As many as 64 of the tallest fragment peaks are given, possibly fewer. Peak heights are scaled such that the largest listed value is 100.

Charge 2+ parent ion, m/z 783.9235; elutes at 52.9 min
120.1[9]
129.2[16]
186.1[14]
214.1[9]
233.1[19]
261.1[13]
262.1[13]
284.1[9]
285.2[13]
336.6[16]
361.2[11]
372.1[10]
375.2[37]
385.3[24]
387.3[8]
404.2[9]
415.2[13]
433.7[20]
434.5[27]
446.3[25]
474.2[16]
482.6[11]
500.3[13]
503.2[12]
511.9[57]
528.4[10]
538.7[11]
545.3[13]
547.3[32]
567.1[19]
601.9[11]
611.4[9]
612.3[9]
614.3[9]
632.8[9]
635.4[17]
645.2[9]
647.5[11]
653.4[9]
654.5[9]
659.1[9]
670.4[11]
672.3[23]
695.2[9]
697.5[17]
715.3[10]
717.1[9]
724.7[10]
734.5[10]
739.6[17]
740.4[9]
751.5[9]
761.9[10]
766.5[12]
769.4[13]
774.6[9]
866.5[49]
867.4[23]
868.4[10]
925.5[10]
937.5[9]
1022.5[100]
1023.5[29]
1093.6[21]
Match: LFNVAPGEHVVSAAR - very high, 99%
PTMs: none | Formula: C70H111N21O20 | Theoretical neutral mass: 1565.8314 Da | Precursor error: +0.7 ppm | Explained intensity: 43% | Protein: DNA gyrase subunit A (gyrA, A0ABU5LQP7) | Precursor neutral mass: 1565.832 Da
Peak identities:
y10 1022.5
y10^2 511.9
b3 375.2
y11^2 547.3
y10+i 1023.5
a4 446.3
y11 1093.6
a2 233.1
y7 739.6
b4 474.2
b5 545.3
b2 261.1
y5 503.2
y9 925.5
y8 868.4
immonium F 120.1
y4 404.2
a9 937.5
a6 614.3
y7+i 740.4

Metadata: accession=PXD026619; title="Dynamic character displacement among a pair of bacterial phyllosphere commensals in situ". The study covers Rhizobium sp. Leaf68 and Sphingomonas sp. Leaf257. Peptides were produced with trypsin as the protease. Spectra from Orbitrap Fusion, fragmentation method HCD. Expect fragment mass errors of up to 0.5 m/z.